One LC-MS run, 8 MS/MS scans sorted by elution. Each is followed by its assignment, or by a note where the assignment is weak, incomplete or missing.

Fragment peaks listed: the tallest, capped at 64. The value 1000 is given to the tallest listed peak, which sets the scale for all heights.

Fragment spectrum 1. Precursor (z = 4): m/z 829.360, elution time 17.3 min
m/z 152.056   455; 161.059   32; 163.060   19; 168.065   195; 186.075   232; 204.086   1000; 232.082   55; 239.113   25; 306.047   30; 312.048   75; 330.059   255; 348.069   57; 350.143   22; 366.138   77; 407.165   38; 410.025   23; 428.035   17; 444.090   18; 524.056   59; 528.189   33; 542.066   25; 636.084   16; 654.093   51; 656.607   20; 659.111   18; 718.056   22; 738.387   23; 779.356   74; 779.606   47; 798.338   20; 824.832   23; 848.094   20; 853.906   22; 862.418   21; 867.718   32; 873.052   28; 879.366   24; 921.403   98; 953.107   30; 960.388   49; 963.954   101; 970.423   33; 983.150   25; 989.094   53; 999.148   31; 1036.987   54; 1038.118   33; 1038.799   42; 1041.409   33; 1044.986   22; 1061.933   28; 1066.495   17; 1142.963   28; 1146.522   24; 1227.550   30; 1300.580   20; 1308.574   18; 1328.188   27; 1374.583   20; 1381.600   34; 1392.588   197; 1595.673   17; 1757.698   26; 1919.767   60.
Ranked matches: no reliable match

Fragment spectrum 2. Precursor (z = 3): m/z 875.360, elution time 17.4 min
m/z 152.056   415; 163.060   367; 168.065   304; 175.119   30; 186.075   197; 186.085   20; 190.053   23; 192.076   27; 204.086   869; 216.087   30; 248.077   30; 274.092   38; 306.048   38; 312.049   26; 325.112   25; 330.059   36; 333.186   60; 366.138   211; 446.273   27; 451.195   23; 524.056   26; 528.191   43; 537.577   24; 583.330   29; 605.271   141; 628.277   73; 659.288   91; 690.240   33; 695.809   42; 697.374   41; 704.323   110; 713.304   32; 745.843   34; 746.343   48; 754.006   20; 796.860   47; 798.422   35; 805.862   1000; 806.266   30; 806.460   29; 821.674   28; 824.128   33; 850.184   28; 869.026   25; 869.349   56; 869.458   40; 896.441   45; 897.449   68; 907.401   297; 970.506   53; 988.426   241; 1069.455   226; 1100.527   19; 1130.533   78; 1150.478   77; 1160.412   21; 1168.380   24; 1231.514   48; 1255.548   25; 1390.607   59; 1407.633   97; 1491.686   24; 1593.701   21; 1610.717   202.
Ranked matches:
  YN[+1216.4229]C[+57.0215]TATNHIGTR | 90%
Calculated mass: 2623.0590 Da
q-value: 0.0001
Annotated peaks: HexNAc-2H2O = 168.065, y1 = 175.119, HexNAc-H2O = 186.075, HexNAc = 204.086, y3 = 333.186, HexHexNAc = 366.138, y4 = 446.273, Hex2HexNAc = 528.191, Y1^3 = 537.577, y5 = 583.330, Y2^3 = 605.271, Y3^3 = 659.288, y6 = 697.374, Y0^2 = 704.323, Y4^3 = 713.304, y7 = 798.422, Y1^2 = 805.862, y8 = 869.458, Y2^2 = 907.401, y9 = 970.506, Y3^2 = 988.426, Y4^2 = 1069.455, y10 = 1130.533, Y5^2 = 1150.478, Y0 = 1407.633, Y1 = 1610.717

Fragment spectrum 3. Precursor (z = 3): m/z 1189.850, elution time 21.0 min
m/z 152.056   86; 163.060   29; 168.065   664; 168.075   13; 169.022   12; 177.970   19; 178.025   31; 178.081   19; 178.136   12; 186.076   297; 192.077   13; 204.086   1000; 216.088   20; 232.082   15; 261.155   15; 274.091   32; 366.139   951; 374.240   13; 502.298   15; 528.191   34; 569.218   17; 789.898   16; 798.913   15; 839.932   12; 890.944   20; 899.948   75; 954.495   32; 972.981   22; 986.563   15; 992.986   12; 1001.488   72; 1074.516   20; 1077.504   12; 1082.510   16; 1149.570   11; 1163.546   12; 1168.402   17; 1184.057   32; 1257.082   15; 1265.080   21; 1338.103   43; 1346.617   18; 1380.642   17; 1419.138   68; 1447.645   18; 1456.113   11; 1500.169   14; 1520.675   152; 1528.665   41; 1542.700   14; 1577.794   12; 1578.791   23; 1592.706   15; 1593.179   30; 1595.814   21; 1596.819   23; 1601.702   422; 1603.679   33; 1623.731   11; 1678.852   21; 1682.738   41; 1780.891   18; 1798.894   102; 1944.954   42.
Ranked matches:
  EAGN[+1971.7189]HTSGAGLVQINK | 90%
Calculated mass: 3566.5252 Da
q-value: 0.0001
Annotated peaks: HexNAc-2H2O = 168.065, HexNAc-H2O = 186.076, HexNAc = 204.086, y2 = 261.155, HexHexNAc = 366.139, y3 = 374.240, y4 = 502.298, Hex2HexNAc = 528.191, Y1^2 = 899.948, Y1+Fuc^2 = 972.981, y10 = 986.563, Y2^2 = 1001.488, Y2+Fuc^2 = 1074.516, b12-NH3 = 1077.504, Y3^2 = 1082.510, Y4^2 = 1163.546, Y0 = 1595.814, Y0 isotope = 1596.819, Y1 = 1798.894, Y1+Fuc = 1944.954

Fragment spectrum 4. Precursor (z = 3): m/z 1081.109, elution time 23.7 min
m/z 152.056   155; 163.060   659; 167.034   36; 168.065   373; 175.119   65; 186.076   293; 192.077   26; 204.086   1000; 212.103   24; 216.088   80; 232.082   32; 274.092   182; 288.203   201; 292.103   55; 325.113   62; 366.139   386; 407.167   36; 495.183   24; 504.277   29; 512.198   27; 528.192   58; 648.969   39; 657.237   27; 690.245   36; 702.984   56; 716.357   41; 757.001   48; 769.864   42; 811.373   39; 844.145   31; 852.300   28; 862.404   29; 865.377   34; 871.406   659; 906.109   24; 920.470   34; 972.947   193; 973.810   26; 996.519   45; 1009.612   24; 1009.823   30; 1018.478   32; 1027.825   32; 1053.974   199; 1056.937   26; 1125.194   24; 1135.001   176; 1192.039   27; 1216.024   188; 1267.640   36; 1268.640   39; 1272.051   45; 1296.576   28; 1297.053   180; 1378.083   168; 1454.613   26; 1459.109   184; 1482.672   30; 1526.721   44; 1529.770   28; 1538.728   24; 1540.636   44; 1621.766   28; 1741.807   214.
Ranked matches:
  KMSVC[+57.0215]TDNVTDLR, glycosylated (about 1703 Da of glycan, composition uncertain) | 90%
Annotated peaks: HexNAc-2H2O = 168.065, y1 = 175.119, HexNAc-H2O = 186.076, HexNAc = 204.086, y2 = 288.203, HexHexNAc = 366.139, y4 = 504.277, Hex2HexNAc = 528.192, Y2^3 = 648.969, Y3^3 = 702.984, Y4^3 = 757.001, Y0^2 = 769.864, Y1^2 = 871.406, Y2^2 = 972.947, Y3^2 = 1053.974, Y4^2 = 1135.001, Y5^2 = 1216.024, Y0 = 1538.728, Y1 = 1741.807

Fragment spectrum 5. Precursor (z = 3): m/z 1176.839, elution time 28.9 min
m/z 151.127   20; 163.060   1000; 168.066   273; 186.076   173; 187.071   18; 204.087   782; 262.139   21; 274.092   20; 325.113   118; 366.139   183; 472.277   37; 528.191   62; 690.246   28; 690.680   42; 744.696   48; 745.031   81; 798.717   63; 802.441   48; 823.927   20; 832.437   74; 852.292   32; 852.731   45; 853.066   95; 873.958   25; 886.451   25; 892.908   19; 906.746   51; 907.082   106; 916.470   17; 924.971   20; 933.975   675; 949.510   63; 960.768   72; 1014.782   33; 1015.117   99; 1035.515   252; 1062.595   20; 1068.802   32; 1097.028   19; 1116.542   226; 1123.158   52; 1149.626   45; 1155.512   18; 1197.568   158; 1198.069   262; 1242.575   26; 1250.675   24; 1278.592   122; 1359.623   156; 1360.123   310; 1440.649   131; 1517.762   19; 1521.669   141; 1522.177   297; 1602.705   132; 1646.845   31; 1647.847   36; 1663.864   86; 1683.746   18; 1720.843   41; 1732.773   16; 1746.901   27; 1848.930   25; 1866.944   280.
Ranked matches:
  GELN[+1864.6342]TSIFSSRPIDK | 90%
Calculated mass: 3527.4919 Da
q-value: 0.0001
Annotated peaks: HexNAc-2H2O = 168.066, HexNAc-H2O = 186.076, b2 = 187.071, HexNAc = 204.087, y2 = 262.139, HexHexNAc = 366.139, y4 = 472.277, Hex2HexNAc = 528.191, Y2^3 = 690.680, Y3^3 = 744.696, Y3^3 isotope = 745.031, Y4^3 = 798.717, y7 = 802.441, Y0^2 = 832.437, Y5^3 = 852.731, Y5^3 isotope = 853.066, Y1^2 = 933.975, y8 = 949.510, Y2^2 = 1035.515, y9 = 1062.595, Y3^2 = 1116.542, y10 = 1149.626, Y4^2 = 1197.568, Y4^2 isotope = 1198.069, y11 = 1250.675, Y5^2 = 1278.592, b14 = 1517.762, Y0 = 1663.864, Y1 = 1866.944

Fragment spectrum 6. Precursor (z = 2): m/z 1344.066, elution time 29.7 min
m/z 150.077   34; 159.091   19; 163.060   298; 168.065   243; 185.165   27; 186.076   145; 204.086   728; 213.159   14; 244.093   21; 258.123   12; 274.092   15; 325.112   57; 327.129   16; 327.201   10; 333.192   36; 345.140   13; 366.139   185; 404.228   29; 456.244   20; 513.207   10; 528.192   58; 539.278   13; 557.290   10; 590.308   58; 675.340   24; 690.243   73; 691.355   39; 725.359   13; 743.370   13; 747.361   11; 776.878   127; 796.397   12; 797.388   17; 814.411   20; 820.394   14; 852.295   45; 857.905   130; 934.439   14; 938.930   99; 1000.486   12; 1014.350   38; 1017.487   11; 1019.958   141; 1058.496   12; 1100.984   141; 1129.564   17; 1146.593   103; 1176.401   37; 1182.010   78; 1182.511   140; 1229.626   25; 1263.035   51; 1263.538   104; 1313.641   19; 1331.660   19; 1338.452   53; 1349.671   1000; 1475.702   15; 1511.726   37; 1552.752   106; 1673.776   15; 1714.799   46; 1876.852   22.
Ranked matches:
  VIN[+1540.5285]ETWAWK | 90%
Calculated mass: 2686.1155 Da
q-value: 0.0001
Annotated peaks: Imm-W = 159.091, HexNAc-2H2O = 168.065, a2 = 185.165, HexNAc-H2O = 186.076, HexNAc = 204.086, b2 = 213.159, internal NE = 244.093, internal WA = 258.123, internal NET-H2O = 327.129, b3 = 327.201, y2 = 333.192, internal NET = 345.140, HexHexNAc = 366.139, y3 = 404.228, b4 = 456.244, Hex2HexNAc = 528.192, b5-H2O = 539.278, b5 = 557.290, y4 = 590.308, Y1^2 = 675.340, y5 = 691.355, b6-H2O = 725.359, b6 = 743.370, Y2^2 = 776.878, b7-H2O = 796.397, b7-NH3 = 797.388, b7 = 814.411, y6 = 820.394, Y3^2 = 857.905, y7 = 934.439, Y4^2 = 938.930, b8 = 1000.486, Y5^2 = 1019.958, Y0 = 1146.593, Y1 = 1349.671, Y2 = 1552.752, Y3 = 1714.799, Y4 = 1876.852

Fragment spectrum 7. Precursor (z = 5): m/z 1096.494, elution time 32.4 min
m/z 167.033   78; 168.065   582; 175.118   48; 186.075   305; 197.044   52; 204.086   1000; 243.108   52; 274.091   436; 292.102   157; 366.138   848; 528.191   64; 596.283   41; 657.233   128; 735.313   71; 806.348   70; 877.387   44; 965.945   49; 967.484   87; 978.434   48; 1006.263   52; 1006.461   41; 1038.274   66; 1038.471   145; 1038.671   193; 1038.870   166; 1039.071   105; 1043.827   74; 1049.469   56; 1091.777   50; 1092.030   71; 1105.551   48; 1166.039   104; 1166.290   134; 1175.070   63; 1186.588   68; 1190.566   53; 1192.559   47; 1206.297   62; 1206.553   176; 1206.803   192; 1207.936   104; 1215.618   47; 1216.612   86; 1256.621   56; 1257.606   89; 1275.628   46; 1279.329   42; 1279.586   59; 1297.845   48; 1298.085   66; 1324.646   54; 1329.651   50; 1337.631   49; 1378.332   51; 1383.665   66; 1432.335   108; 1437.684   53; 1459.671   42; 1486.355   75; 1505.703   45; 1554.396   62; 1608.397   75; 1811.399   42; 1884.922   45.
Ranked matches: not identified

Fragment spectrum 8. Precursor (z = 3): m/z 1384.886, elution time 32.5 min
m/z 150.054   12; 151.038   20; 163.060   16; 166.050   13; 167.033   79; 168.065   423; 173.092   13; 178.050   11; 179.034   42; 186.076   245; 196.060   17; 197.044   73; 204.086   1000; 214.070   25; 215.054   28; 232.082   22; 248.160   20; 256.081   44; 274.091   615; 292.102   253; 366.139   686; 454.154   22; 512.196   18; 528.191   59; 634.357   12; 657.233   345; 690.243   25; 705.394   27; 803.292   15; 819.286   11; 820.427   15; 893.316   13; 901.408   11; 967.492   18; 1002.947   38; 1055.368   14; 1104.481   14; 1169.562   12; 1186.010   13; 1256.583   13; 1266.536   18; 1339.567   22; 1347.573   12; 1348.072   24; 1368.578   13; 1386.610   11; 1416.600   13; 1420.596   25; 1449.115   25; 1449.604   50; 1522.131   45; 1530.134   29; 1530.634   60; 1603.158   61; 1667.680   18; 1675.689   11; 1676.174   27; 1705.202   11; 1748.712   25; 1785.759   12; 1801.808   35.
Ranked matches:
  TAVN[+2350.8304]C[+57.0215]SSDFDAC[+57.0215]LITK | 90%
Calculated mass: 4151.6326 Da
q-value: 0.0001
Annotated peaks: HexNAc-2H2O = 168.065, b2 = 173.092, HexNAc-H2O = 186.076, HexNAc = 204.086, y2 = 248.160, NeuAc-H2O = 274.091, NeuAc = 292.102, HexHexNAc = 366.139, HexHexNAcFuc = 512.196, Hex2HexNAc = 528.191, y5 = 634.357, HexHexNAcNeuAc = 657.233, y6 = 705.394, y7 = 820.427, Y0^2 = 901.408, y8 = 967.492, Y1^2 = 1002.947, Y2^2 = 1104.481, y10 = 1169.562, y11 = 1256.583, Y4^2 = 1266.536, Y5^2 = 1347.573, Y5^2 isotope = 1348.072, y12 = 1416.600, y13 = 1530.634, Y0 = 1801.808

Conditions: Protease used: trypsin. MS/MS fragmentation: HCD.